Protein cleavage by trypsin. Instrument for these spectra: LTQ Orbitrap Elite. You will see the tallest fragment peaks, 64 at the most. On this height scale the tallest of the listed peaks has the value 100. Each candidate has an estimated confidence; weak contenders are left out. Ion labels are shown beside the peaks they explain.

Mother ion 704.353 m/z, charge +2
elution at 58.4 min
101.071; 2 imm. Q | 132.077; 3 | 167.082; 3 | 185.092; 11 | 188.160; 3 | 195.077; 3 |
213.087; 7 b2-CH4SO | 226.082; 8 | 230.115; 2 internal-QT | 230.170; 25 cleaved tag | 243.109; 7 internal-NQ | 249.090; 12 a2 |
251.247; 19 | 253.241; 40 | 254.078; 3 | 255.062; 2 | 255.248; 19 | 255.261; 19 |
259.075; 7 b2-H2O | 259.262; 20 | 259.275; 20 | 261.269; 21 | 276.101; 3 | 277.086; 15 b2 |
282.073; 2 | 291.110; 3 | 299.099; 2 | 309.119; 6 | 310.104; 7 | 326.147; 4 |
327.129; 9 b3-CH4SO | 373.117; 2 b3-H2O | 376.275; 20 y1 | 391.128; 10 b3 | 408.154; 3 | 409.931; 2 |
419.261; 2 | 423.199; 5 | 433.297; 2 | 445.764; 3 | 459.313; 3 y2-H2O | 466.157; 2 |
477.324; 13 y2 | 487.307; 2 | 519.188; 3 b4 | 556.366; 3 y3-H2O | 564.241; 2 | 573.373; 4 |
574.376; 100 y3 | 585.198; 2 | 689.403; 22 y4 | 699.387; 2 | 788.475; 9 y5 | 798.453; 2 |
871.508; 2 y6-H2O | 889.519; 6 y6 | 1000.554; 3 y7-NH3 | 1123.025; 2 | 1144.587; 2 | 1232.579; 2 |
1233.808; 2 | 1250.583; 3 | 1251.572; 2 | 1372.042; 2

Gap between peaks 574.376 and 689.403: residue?
The gap is 115.027, which matches aspartate (D), residue mass 115.027.

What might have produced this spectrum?
M[Oxidation]ENQTVDPTK[TMT6plex] [99%]

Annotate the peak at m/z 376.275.
m/z: 376.275 | Ion: y1 | Description: the last residue (K), charge 1+

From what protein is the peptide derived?
Annexin (MGAL_10B077544, A0A8B6CAA6), residues 329 to 338; the same sequence is also encoded elsewhere (other genes: 1).